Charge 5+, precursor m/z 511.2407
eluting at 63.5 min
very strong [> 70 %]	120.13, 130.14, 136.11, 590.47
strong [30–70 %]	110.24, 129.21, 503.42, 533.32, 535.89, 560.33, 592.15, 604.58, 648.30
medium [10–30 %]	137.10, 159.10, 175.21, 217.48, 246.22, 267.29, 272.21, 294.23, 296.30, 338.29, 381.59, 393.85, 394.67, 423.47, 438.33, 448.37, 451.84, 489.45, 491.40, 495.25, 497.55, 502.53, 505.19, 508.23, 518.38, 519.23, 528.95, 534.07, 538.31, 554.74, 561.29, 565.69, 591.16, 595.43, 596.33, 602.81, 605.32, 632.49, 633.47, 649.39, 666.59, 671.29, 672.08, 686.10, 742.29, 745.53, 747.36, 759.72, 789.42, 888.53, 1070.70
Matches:
1) [Gln->pyro-Glu]-QPRPGEVHGEHYFFVNHDEFK (confidence 99%)
Modifications: cyclisation to pyroglutamate on the N-terminus | Chemical formula: C118H158N32O33 | Matched intensity: 50% | Bonds covered: 12 of 20 | Neutral mass: 2551.167 Da | Order taken from the database: Q1-G5, H8-E10, D18-E19, F20-K21
What each peak is: Imm-H = 110.24, Imm-F = 120.13, y_1-H2O = 129.21, y_1-NH3 = 130.14, Imm-Y = 136.11, y_2 = 294.23, y_5 2+ = 338.29, y_11 3+ = 495.25, y_8 2+ = 518.38, b_5 = 519.23, b_10 2+ = 535.89, y_4 = 538.31, y_9 2+ = 592.15, b_11-H2O 2+ = 595.43, y_14 3+ = 602.81, b_11 2+ = 604.58, b_6 = 648.30, b_6 isotope = 649.39, b_12 2+ = 686.10, y_11 2+ = 742.29, b_7 = 747.36, b_13 2+ = 759.72, y_6 = 789.42, y_7 = 888.53, b_10 = 1070.70

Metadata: The sample was digested using trypsin. Setup: Orbitrap Fusion, HCD. Expect fragment mass errors of up to 0.5 m/z.